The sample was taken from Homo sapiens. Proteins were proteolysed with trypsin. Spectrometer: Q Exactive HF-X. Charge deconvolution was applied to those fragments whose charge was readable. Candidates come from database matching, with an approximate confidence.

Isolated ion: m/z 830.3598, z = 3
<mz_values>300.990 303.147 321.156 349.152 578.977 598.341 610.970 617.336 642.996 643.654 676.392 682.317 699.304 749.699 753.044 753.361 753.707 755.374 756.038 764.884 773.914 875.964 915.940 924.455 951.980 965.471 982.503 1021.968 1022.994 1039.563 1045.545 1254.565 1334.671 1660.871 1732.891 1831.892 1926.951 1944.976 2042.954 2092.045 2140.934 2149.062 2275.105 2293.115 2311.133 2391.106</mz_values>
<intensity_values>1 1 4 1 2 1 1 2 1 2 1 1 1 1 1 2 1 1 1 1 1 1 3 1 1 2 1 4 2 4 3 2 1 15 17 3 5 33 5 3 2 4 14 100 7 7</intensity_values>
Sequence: GSGFPDGEGS[Phospho]S[Phospho]RRPTLTTFFGR (prob. 55%)
Measured neutral mass: 2488.058 Da
Peak assignments: 1039.563 = y_9; 598.341 = y_10++; 676.392 = y_11++; 2140.934 = y_18; 349.152 = b_4; 915.940 = y_16-H3PO4++; 2042.954 = y_18-H3PO4; 1021.968 = y_18-H3PO4++; 321.156 = a_4